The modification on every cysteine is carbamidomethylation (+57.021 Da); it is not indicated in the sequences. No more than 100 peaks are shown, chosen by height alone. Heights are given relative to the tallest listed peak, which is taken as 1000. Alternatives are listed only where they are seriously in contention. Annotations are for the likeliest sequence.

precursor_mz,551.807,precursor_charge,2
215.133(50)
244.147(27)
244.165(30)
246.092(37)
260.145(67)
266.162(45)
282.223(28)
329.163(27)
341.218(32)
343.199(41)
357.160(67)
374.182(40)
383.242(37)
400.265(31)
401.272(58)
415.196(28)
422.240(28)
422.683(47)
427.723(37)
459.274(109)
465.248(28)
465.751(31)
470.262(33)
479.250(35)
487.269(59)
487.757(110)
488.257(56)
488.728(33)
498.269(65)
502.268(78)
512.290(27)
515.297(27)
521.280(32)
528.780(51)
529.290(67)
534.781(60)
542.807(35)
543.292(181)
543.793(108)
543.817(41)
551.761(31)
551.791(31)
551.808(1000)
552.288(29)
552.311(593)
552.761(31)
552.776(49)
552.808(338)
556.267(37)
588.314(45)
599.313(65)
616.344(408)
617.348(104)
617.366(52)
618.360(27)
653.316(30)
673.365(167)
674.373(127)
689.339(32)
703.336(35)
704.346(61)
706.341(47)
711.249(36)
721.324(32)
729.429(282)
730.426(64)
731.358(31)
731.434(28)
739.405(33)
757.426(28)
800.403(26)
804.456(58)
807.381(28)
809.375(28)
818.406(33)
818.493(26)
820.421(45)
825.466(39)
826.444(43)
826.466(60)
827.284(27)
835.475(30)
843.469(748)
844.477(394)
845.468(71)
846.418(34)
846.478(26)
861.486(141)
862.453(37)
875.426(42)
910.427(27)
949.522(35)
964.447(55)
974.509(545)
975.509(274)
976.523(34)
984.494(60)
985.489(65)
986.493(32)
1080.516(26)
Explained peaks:
  244.165 y2
  502.268 y4
  729.429 y6
  843.469 y7
  422.240 y7++
  974.509 y8
  487.757 y8++
  260.145 b2
  374.182 b3
  825.466 y7-H2O
  826.444 y7-NH3
  479.250 y8-NH3++
  357.160 b3-NH3
  542.807 p-H2O++
  543.292 p-NH3++
  551.808 p++
  488.257 y8++ 13C
  543.793 p-NH3++ 13C
  552.311 p++ 13C
  552.808 p++ 13C2
  730.426 y6 13C
  731.434 y6 13C2
  844.477 y7 13C
  975.509 y8 13C
Interpretation: KMNVKFE(-18.01)PK
Estimated probability: 75%

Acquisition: The sample material stems from Adineta vaga. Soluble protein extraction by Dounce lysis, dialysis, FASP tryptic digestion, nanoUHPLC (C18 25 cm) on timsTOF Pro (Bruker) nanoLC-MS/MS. Recorded for this sample: material: whole animal soluble protein extract. The proteins were cleaved with trypsin. The spectra were recorded on timsTOF Pro.